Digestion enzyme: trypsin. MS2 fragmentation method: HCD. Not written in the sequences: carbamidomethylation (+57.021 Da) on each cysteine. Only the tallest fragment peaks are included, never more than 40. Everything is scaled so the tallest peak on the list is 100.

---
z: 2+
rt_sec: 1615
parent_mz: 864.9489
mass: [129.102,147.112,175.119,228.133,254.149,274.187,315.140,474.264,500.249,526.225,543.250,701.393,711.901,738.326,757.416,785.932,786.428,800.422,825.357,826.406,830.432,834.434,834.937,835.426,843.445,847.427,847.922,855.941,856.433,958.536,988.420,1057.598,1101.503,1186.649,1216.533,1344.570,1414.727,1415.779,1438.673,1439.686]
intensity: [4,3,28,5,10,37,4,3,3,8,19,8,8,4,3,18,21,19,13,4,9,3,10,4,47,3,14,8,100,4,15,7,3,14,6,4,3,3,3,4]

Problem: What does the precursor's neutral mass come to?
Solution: That works out to 1727.883 Da: (m/z − 1.00728) × 2.

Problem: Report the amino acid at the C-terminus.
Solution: That is arginine (R).

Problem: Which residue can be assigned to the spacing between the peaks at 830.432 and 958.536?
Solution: The spacing of 128.104 matches lysine (K), whose residue mass is 128.095.

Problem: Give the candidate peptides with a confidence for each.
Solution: [+43.0058]-DRLDEVKEQVAEVR
ID confidence: secure, 99%

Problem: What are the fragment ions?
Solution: y1 at 175.119, int(QV) at 228.133, y2 at 274.187, b2 at 315.140, y4 at 474.264, b4-17 at 526.225, b4 at 543.250, y6 at 701.393, y13^2 at 785.932, y13^2 13C at 786.428, y7 at 830.432, p-18^2 at 855.941, p-17^2 at 856.433, y8 at 958.536, y9 at 1057.598, y10 at 1186.649, b12-17 at 1438.673, b12-17 13C at 1439.686

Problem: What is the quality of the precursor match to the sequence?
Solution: The calculated m/z comes out at 864.9474, for an error of +1.7 ppm.

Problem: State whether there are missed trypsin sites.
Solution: Uncut after R2 and K7; total 2.